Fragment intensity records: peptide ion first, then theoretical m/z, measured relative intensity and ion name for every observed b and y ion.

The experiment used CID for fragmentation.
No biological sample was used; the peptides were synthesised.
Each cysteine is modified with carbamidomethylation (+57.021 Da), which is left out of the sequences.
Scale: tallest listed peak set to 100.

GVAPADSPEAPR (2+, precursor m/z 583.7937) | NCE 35
175.119 → 1 "y(1)", 228.134 → 3 "b(3)", 272.172 → 2 "y(2)", 325.187 → 1 "b(4)", 343.209 → 2 "y(3)", 386.185 → 1 "y(7) 2+", 396.224 → 1 "b(5)", 470.230 → 100 "y(9) 2+", 472.251 → 1 "y(4)", 505.749 → 40 "y(10) 2+"
511.251 → 4 "b(6)", 555.283 → 1 "y(11) 2+", 569.304 → 17 "y(5)", 598.283 → 5 "b(7)", 656.336 → 7 "y(6)", 695.336 → 1 "b(8)", 771.363 → 2 "y(7)", 824.378 → 2 "b(9)", 842.400 → 1 "y(8)", 895.416 → 4 "b(10)"
939.453 → 15 "y(9)", 992.468 → 1 "b(11)", 1010.490 → 2 "y(10)"

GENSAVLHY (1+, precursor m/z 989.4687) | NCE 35
301.114 → 5 "b(3)", 319.140 → 17 "y(2)", 388.146 → 1 "b(4)", 432.224 → 21 "y(3)", 459.183 → 1 "b(5)", 531.293 → 9 "y(4)", 558.252 → 4 "b(6)", 602.330 → 4 "y(5)", 671.336 → 12 "b(7)", 689.362 → 6 "y(6)"
803.405 → 13 "y(7)", 808.395 → 100 "b(8)", 932.447 → 1 "y(8)"

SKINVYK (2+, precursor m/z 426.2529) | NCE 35
147.113 → 4 "y(1)", 216.134 → 18 "b(2)", 222.134 → 1 "b(4) 2+", 262.147 → 1 "y(4) 2+", 271.668 → 1 "b(5) 2+", 310.176 → 8 "y(2)", 329.218 → 7 "b(3)", 382.737 → 7 "y(6) 2+", 409.245 → 4 "y(3)", 443.261 → 1 "b(4)"
523.287 → 22 "y(4)", 542.330 → 6 "b(5)", 636.372 → 100 "y(5)", 705.393 → 13 "b(6)", 764.466 → 1 "y(6)"

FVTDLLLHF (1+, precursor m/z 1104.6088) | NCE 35
416.229 → 7 "y(3)", 463.219 → 4 "b(4)", 529.313 → 4 "y(4)", 576.303 → 9 "b(5)", 642.397 → 10 "y(5)", 689.387 → 33 "b(6)", 757.424 → 10 "y(6)", 802.471 → 30 "b(7)", 858.472 → 9 "y(7)", 939.530 → 100 "b(8)"
957.540 → 13 "y(8)"

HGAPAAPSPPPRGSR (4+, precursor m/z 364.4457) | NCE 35
131.579 → 1 "y(2) 2+", 159.096 → 1 "y(4) 3+", 175.119 → 1 "y(1)", 182.092 → 1 "b(4) 2+", 191.447 → 1 "y(5) 3+", 195.088 → 1 "b(2)", 217.611 → 1 "b(5) 2+", 238.140 → 1 "y(4) 2+", 253.130 → 19 "b(6) 2+", 256.149 → 1 "y(7) 3+"
266.125 → 1 "b(3)", 285.159 → 1 "y(8) 3+", 286.667 → 1 "y(5) 2+", 301.656 → 1 "b(7) 2+", 317.510 → 100 "y(9) 3+", 319.172 → 1 "y(3)", 335.193 → 3 "y(6) 2+", 341.189 → 4 "y(10) 3+", 345.172 → 2 "b(8) 2+", 364.868 → 1 "y(11) 3+"
383.720 → 7 "y(7) 2+", 393.698 → 1 "b(9) 2+", 398.544 → 1 "b(13) 3+", 420.898 → 1 "y(13) 3+", 427.236 → 4 "y(8) 2+", 427.555 → 4 "b(14) 3+", 434.215 → 25 "b(5)", 475.762 → 31 "y(9) 2+", 505.252 → 34 "b(6)", 511.281 → 1 "y(10) 2+"
546.799 → 1 "y(11) 2+", 568.802 → 1 "b(12) 2+", 595.325 → 1 "y(12) 2+", 602.305 → 1 "b(7)", 669.379 → 1 "y(6)", 689.337 → 1 "b(8)", 766.432 → 1 "y(7)"

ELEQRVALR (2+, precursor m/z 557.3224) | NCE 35
175.119 → 12 "y(1)", 229.658 → 1 "y(4) 2+", 243.134 → 2 "b(2)", 288.203 → 5 "y(2)", 307.708 → 1 "y(5) 2+", 359.240 → 13 "y(3)", 371.738 → 100 "y(6) 2+", 372.177 → 100 "b(3)", 413.725 → 1 "b(7) 2+", 436.259 → 3 "y(7) 2+"
458.309 → 18 "y(4)", 470.267 → 1 "b(8) 2+", 492.801 → 77 "y(8) 2+", 614.410 → 1 "y(5)", 656.336 → 5 "b(5)", 742.468 → 1 "y(6)", 755.405 → 3 "b(6)", 826.442 → 7 "b(7)", 871.511 → 1 "y(7)", 939.526 → 24 "b(8)"